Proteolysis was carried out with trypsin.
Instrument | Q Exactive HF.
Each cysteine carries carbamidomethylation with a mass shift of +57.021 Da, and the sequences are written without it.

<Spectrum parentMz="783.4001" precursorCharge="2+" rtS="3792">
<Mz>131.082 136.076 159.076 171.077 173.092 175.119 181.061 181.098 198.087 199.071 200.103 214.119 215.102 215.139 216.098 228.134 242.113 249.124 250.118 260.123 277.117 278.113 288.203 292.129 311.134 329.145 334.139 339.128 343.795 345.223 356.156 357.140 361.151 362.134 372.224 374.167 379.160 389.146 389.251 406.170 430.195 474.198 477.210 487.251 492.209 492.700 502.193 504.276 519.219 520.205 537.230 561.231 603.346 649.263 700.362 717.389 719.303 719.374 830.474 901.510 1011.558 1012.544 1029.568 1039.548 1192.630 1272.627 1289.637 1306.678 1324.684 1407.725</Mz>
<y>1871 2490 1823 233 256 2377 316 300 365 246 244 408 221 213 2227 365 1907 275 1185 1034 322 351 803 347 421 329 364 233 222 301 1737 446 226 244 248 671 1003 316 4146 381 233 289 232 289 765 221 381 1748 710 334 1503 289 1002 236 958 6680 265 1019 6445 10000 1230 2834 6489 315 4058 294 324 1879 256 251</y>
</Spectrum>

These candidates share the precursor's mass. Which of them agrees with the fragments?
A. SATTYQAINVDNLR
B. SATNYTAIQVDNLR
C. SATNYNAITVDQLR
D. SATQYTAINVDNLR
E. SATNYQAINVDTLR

E. Tally of matched b and y ions: 6 for A, 10 for B, 10 for C, 6 for D and 16 for E.

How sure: 99%
Labelled peaks:
ion	m/z
y8	901.510
y6	717.389
y9	1029.568
y7	830.474
y3	389.251
y10	1192.630
y9-NH3	1012.544
Imm-Y	136.076
y1	175.119
int TN	216.098
b3-H2O	242.113
y11	1306.678
a2	131.082
b2	159.076
y4	504.276
b4-H2O	356.156
b5	537.230
y9-H2O	1011.558
int NY-CO	250.118
b3	260.123
int TNY	379.160
y5	603.346
y6-NH3	700.362
y2	288.203
b5-H2O	519.219
b4	374.167
b4-NH3	357.140
int NV	214.119
int NYQ	406.170
int TN-H2O	198.087
int IN	228.134
int NY	278.113
int YQ	292.129
b5-NH3	520.205
int NVD	329.145
y11-NH3	1289.637
y4-NH3	487.251
b7-NH3	719.303
int AT	173.092
y12	1407.725
y3-NH3	372.224
int QA	200.103
int NVDT	430.195
int NYQA	477.210
int TNY-H2O	361.151
int VD	215.102
int TL	215.139